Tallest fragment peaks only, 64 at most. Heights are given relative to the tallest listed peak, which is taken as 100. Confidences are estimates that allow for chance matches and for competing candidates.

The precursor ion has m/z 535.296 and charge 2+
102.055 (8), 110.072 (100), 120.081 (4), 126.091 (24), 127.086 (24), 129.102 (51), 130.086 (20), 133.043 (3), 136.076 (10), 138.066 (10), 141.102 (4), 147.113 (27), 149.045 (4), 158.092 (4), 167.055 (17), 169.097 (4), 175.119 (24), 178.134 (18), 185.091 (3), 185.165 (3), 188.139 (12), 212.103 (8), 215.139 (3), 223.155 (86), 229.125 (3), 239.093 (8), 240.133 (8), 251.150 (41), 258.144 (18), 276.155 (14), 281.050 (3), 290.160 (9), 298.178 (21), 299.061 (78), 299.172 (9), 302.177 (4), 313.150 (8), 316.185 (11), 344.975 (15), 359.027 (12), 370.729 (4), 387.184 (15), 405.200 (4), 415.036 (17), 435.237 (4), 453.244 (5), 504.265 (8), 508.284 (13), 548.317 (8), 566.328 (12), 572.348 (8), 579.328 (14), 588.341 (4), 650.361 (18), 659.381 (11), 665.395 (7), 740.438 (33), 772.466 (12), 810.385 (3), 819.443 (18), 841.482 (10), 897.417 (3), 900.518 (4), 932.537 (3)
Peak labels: imm E = 102.055 | imm H = 110.072 | y(1)-18 = 129.102 | y(1)-17 = 130.086 | y(1) = 147.113 | internal IT = 215.139 | a(2) = 223.155 | b(2) = 251.150 | y(2)-18 = 258.144 | y(2) = 276.155 | internal ITT-18 = 298.178 | internal ITT = 316.185 | y(3)-18 = 387.184 | y(3) = 405.200 | b(4)-18 = 435.237 | b(4) = 453.244 | y(4) = 504.265 | b(5)-18 = 548.317 | b(5) = 566.328 | b(6) = 665.395 | y(7) = 819.443
Likeliest peptide: HITTLVEEK - confident
Mods: none; Matched intensity: 50%; Organism: Phaeodactylum tricornutum; Order taken from the database: H1-I2

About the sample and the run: Taxon: Phaeodactylum tricornutum. Sample conditions: strain: Pt1 CCMP2561; material: cells; time: 7 days. Proteins were proteolysed with trypsin. Spectra from Q Exactive HF, fragmentation method HCD.